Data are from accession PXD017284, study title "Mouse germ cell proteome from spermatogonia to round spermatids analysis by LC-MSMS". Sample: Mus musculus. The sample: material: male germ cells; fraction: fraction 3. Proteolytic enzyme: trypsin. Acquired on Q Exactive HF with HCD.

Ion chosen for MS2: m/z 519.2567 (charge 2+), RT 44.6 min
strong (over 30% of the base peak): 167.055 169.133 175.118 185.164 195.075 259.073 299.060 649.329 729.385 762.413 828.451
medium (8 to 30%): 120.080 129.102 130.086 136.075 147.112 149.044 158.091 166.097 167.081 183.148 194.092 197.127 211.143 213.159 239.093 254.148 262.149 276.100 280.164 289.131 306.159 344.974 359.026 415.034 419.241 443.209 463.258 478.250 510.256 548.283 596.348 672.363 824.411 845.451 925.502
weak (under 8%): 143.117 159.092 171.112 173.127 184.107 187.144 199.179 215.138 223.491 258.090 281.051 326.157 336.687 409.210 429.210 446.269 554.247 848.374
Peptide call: QM(+15.99)LTELMR
Posterior probability: 99%
Alternative assignments: nothing close
PTMs: oxidation on M2; Precursor error: -5.5 ppm; Explained intensity: 26%; Taxon: Mus musculus; Neutral mass: 1036.499 Da; Stretches of unproven order: Q1-M2
Fragment assignments: 158.09 (y1-NH3), 175.12 (y1), 258.09 (b2-H2O), 259.07 (b2-NH3), 276.10 (b2), 289.13 (y2-NH3), 306.16 (y2), 419.24 (y3), 510.26 (prec-H2O 2+), 548.28 (y4), 649.33 (y5), 762.41 (y6), 845.45 (y7-CH4SO)